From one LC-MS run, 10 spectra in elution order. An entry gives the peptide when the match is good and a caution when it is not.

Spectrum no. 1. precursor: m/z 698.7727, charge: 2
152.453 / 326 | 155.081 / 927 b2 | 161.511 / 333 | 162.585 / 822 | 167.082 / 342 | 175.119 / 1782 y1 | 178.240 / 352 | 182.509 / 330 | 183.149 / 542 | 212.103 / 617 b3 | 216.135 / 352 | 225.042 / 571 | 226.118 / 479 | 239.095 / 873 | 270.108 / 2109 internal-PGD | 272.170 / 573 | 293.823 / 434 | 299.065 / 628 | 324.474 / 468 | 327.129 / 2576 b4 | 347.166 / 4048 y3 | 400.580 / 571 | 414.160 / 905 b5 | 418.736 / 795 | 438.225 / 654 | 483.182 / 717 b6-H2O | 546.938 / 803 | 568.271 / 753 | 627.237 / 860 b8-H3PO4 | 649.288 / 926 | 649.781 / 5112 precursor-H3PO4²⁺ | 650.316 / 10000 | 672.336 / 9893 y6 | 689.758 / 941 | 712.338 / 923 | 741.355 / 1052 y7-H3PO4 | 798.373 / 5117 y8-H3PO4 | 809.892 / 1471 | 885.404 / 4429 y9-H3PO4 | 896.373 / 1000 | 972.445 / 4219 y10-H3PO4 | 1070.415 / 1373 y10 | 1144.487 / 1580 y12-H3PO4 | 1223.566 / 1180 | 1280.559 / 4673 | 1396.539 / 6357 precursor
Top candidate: GPGDSSGS(ph)PEVGDR (0.99)

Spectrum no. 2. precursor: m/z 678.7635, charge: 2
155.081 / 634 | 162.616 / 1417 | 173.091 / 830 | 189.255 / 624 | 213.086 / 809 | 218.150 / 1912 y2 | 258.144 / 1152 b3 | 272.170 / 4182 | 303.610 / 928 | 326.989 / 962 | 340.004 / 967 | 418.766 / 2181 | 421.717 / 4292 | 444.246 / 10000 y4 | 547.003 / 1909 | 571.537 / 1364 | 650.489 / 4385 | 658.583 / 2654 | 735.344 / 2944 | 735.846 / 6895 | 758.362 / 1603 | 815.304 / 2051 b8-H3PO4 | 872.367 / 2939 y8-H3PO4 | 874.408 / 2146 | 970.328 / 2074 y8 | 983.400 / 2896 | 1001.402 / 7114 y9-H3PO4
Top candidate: SGIES(ph)DEDPEAK (0.90)

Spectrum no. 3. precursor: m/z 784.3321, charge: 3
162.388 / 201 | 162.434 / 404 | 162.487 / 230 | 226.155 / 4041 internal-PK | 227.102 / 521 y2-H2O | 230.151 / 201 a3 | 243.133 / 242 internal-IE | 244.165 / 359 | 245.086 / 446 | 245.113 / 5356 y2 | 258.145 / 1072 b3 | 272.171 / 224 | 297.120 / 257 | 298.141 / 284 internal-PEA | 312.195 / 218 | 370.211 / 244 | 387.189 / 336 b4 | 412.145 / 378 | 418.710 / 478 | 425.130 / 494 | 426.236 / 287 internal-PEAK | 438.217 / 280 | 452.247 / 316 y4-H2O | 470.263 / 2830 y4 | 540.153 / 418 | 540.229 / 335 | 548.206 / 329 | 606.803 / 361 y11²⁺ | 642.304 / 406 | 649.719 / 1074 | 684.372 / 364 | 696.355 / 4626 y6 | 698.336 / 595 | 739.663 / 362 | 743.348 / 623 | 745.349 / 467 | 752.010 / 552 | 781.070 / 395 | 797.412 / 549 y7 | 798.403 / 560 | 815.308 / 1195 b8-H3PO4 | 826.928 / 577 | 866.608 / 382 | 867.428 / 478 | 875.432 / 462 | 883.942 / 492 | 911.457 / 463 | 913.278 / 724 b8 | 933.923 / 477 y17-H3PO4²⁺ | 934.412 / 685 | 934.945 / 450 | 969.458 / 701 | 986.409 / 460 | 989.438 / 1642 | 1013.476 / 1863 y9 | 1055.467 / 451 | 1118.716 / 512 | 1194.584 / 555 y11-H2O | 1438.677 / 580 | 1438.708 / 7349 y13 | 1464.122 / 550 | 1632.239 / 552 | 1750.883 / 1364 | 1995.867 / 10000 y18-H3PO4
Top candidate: SGIES(ph)DEDPEAKSETPEPKPE (0.90)

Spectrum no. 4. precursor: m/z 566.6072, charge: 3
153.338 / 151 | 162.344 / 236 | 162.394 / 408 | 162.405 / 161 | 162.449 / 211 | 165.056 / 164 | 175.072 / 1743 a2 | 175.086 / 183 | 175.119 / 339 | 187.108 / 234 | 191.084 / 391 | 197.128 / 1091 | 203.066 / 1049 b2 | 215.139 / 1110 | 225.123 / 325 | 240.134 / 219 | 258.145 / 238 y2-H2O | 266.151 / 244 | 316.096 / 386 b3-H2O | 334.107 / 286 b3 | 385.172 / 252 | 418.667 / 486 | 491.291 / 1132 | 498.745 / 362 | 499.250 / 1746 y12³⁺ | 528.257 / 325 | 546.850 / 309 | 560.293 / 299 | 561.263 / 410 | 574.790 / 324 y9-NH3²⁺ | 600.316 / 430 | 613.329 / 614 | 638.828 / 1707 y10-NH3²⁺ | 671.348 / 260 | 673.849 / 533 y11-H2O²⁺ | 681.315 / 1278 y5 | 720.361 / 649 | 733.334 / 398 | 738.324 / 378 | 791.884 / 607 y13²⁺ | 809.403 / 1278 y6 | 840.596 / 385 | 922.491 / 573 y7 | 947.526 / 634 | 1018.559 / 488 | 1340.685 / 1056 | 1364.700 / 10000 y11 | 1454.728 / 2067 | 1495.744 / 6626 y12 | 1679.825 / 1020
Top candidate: DSMAQDKLKEEFEK (0.90)

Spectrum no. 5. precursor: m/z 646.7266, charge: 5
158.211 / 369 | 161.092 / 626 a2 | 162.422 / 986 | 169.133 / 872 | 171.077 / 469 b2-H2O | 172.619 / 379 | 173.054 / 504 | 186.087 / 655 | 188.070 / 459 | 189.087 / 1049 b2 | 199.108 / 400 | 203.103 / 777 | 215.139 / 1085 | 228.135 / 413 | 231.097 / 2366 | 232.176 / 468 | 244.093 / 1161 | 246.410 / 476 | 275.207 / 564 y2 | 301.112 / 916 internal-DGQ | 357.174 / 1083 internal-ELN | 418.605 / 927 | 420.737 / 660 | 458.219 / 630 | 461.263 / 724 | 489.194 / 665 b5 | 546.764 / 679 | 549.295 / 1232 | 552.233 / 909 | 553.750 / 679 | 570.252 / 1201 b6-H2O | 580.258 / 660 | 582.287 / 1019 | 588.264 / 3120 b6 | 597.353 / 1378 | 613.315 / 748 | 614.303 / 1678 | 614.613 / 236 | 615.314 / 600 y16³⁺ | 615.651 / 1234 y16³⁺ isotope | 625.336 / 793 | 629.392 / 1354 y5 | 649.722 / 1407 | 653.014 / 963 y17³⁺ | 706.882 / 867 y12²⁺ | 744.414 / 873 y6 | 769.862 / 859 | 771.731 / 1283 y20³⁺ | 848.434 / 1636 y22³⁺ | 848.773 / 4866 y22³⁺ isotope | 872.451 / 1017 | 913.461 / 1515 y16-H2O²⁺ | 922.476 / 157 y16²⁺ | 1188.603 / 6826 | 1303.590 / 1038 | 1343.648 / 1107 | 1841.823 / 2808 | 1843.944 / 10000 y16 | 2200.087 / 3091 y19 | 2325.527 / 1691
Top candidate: STDGQVVTELNEITTNDKPKAEDDKPEKK (0.90)

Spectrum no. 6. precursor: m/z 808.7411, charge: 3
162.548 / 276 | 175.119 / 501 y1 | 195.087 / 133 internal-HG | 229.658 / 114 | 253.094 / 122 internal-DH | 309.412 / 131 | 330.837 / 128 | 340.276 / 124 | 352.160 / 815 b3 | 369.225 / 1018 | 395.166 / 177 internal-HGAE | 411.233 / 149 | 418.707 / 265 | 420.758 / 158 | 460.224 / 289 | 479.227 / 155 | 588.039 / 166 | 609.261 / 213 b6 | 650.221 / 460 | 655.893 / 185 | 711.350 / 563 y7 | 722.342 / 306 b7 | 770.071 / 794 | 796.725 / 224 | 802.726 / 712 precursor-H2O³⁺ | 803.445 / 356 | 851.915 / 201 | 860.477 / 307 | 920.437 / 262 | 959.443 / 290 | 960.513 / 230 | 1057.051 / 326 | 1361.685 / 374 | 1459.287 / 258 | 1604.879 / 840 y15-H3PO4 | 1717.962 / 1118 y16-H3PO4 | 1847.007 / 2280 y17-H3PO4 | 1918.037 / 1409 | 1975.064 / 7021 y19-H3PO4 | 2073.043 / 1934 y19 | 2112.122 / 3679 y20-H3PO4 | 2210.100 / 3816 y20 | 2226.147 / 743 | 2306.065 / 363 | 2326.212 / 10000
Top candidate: VDHGAEIVIETLRLS(ph)GGTSPHR (0.65); VDHGAEIVIET(ph)LRLSGGTSPHR (0.20); VDHGAEIVIETLRLSGGTS(ph)PHR (0.05)
The fragments leave the site open.

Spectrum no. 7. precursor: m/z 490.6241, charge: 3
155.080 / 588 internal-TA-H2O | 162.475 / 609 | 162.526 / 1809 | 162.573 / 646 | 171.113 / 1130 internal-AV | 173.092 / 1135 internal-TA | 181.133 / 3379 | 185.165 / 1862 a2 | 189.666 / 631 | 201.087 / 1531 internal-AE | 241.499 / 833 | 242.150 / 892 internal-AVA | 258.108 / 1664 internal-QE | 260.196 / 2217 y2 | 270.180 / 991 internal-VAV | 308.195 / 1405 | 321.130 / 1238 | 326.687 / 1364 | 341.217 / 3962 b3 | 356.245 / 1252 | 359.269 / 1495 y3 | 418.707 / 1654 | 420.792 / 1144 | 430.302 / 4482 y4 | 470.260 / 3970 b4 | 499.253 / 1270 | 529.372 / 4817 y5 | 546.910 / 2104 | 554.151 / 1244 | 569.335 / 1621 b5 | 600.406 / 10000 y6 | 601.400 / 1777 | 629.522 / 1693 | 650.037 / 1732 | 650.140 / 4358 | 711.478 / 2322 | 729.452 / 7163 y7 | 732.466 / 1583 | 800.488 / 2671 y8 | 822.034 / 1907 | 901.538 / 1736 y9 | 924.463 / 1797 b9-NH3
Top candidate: IVQEVTAEAVAVLK (0.99)

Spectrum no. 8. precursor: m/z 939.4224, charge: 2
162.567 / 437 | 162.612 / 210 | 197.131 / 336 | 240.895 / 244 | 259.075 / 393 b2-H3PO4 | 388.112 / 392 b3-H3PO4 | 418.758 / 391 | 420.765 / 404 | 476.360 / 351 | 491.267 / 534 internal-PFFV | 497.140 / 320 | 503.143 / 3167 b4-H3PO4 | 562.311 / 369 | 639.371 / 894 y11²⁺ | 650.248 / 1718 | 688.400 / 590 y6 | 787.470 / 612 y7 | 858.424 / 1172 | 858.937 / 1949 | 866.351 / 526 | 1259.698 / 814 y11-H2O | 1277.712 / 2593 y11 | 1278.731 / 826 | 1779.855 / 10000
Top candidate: (ac)-S(ph)M(ox)EDPFFVVKGEVQK (0.90)

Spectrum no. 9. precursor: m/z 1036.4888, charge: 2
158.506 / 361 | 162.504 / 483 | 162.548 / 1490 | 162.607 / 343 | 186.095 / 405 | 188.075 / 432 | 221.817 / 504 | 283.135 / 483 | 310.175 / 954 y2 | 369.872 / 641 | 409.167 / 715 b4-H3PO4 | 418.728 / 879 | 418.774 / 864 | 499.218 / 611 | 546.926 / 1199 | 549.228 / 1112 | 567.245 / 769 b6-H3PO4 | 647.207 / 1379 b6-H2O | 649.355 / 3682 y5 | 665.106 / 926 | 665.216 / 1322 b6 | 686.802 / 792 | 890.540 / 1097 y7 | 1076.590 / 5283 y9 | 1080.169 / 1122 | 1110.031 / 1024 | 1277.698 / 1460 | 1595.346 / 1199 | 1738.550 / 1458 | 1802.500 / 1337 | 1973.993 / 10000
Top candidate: (pyro)-QDS(ph)LTGMSLGELKPELYK (0.70); (pyro)-QDSLT(ph)GMSLGELKPELYK (0.15)
The fragments leave the site open.

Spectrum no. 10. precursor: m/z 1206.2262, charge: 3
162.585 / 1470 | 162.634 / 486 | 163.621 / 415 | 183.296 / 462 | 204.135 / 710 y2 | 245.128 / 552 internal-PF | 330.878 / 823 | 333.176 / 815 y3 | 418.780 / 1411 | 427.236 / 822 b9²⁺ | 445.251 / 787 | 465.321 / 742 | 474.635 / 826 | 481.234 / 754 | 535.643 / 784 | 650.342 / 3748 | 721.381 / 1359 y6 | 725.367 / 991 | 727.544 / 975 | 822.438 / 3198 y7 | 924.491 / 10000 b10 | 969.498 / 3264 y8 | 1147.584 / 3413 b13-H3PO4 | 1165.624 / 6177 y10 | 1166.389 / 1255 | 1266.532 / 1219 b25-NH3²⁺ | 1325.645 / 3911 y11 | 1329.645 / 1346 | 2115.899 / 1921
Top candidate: KAPFPGPTGAPGS(ph)PGTTQC(cam)GPFTC(cam)PVFTQLFEGK (0.80); KAPFPGPTGAPGSPGTT(ph)QC(cam)GPFTC(cam)PVFTQLFEGK (0.05)
The fragments leave the site open.

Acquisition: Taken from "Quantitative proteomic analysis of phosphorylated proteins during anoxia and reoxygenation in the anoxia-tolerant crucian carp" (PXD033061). Sampled organism(s): Carassius carassius. The study asks how protein phosphorylation in the brain and liver of the anoxia-tolerant crucian carp changes during anoxia and reoxygenation. Fish were kept 5 days in normoxia, 5 days in anoxia, or 5 days in anoxia followed by 1 day of reoxygenation, and phosphopeptides were quantified label-free. This deposit holds only brain runs. Experimental condition: material: brain; extract: phosphopeptides (TiO2 enrichment). Proteolytic enzyme: trypsin. For these measurements the instrument was Q Exactive.